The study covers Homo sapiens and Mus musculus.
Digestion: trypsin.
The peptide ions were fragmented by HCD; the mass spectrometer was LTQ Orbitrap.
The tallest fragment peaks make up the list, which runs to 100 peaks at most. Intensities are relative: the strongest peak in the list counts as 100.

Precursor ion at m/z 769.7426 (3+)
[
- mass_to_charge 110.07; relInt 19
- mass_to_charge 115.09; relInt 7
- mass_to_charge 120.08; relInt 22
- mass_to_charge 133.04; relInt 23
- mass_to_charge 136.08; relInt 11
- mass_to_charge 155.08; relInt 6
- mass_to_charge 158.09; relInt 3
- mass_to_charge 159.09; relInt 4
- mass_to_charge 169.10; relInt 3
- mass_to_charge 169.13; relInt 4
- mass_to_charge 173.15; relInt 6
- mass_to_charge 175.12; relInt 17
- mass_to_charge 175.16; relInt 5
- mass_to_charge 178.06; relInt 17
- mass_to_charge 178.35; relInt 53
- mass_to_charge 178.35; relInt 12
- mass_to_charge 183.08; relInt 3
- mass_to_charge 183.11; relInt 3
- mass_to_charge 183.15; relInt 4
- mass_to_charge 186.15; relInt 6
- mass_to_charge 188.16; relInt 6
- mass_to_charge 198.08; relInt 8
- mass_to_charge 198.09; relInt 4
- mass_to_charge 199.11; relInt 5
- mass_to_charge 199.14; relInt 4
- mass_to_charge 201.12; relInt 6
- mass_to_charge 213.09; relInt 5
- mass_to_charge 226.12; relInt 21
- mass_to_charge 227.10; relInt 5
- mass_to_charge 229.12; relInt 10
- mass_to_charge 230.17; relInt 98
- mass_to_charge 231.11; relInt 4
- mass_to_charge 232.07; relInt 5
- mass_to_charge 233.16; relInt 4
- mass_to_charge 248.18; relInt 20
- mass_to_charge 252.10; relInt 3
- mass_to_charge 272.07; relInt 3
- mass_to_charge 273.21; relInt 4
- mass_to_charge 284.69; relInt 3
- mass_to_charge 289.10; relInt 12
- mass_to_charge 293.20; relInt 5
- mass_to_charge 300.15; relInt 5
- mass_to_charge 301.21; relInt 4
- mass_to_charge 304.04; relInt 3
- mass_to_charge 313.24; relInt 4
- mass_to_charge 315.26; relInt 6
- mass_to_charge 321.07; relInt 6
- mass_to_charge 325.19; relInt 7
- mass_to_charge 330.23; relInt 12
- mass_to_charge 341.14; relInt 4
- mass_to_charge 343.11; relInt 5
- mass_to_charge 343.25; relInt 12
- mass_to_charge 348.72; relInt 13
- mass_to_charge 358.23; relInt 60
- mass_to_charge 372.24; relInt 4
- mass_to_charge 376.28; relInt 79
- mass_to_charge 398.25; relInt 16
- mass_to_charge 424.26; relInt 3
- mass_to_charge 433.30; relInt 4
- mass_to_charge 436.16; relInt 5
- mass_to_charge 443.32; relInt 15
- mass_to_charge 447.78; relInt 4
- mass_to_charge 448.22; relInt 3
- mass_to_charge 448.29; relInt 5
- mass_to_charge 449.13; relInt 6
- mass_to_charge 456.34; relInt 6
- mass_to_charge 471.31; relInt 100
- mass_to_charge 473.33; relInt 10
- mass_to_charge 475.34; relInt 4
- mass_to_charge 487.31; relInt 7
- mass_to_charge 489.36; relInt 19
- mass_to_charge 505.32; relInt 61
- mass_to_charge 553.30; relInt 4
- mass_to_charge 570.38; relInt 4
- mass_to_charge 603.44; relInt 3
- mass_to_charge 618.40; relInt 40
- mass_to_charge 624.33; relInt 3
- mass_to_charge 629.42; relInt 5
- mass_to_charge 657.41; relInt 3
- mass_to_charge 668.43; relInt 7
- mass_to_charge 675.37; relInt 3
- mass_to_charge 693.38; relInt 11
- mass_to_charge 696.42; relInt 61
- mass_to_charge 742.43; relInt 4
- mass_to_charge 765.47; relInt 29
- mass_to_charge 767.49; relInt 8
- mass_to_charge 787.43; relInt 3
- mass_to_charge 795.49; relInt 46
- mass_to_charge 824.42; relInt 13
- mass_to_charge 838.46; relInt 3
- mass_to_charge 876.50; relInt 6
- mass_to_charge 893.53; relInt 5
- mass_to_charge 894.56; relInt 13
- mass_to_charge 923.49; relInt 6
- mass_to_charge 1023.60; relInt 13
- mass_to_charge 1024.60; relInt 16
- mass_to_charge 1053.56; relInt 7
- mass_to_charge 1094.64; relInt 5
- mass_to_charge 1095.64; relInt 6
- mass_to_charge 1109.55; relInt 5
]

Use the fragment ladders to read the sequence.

A neutral mass of 2306.206 Da follows from the precursor at m/z 769.7426 with charge 3+.

For the y series, read from the C-terminus and start from water plus a proton (19.018):
y1 376.28: +357.26 = K(+229.16)
y2 505.32: +129.04 = E
y3 618.40: +113.08 = L/I
y4 765.47: +147.07 = F
y5 893.53: +128.06 = Q
y6 1053.56: +160.03 = C(+57.02)
What is left from the last y ion to MH+: 1253.65 = a gap, left open

b ladder (N-terminus first), start = proton (1.007):
b1 358.23: +357.22 = Q with the terminal +229.16
b2 471.31: +113.08 = L/I
b4 696.42: +225.11 = possibly P + Q
b5 795.49: +99.07 = V
b6 894.56: +99.07 = V
b7 1023.60: +129.04 = E
b8 1094.64: +71.04 = A

b 1094.64 plus y 1053.56 differs from the neutral mass plus two protons by 160.02 = C(+57.02)

Partial sequence: (tmt)-QL<gap 225.11>VVEAC(cam)C(cam)QFLEK(tmt). Leu and Ile weigh the same, so both are written L.

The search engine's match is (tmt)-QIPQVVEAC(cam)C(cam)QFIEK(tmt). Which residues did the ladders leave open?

PQ weighs 225.111, for the gap of 225.11.
Total: 2306.217 Da calculated, 2306.206 Da from the precursor.

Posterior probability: 0.99
Assigned peaks: y1 (376.28), y2 (505.32), y3 (618.40), y4 (765.47), y5 (893.53), y6 (1053.56), b1 (358.23), b2 (471.31), b4 (696.42), b5 (795.49), b6 (894.56), b7 (1023.60), b8 (1094.64), y2-H2O (487.31), y5-NH3 (876.50), a1 (330.23), a2 (443.32), a4 (668.43), a5 (767.49), int. VV (199.14), int. VE-CO (201.12), int. PQ (226.12), int. VE (229.12), int. AC(cam) (232.07), int. C(cam)Q (289.10), int. VEA (300.15), int. C(cam)C(cam) (321.07), int. PQV (325.19), int. PQVV (424.26), int. C(cam)QF (436.16), int. C(cam)C(cam)Q (449.13), int. PQVVE (553.30), int. PQVVEA (624.33), F immonium (120.08), C(cam) immonium (133.04), whole tag (230.17), b7 iso1 (1024.60), b8 iso1 (1095.64)